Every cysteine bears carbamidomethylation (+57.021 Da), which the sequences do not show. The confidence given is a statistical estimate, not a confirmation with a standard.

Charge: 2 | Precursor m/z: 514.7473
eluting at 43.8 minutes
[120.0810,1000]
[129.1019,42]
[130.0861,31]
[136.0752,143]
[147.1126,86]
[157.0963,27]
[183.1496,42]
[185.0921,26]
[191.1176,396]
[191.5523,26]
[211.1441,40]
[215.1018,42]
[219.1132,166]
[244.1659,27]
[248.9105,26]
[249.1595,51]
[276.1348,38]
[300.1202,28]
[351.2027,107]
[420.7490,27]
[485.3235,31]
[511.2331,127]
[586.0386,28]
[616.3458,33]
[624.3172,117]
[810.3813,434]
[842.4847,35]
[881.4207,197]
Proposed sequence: FAGEICGFK
Estimated confidence: 99%
Lower-ranked matches: none
Modified residues: only the fixed ones
Chemical formula: C47H69N11O13S
Precursor error: +0.3 ppm
Share of listed intensity explained: 81%
Backbone bonds with an ion: 7 of 8
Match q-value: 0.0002
Neutral mass: 1027.480 Da
Interpreted peaks:
mz,ion
120.0810,imm. F
129.1019,y1-H2O
130.0861,y1-NH3
147.1126,y1
191.1176,a2
219.1132,b2
276.1348,b3
351.2027,y3
511.2331,y4
624.3172,y5
810.3813,y7
881.4207,y8

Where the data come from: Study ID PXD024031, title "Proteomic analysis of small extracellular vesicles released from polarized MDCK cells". The biological source of the sample is Canis lupus familiaris. Recorded for this sample: strain: MDCK; material: small extracellular vesicles (100,000 g pellet) from conditioned medium; medium: culture medium without fetal bovine serum. Proteolytic enzyme: trypsin. The experiment used Q Exactive as its mass spectrometer.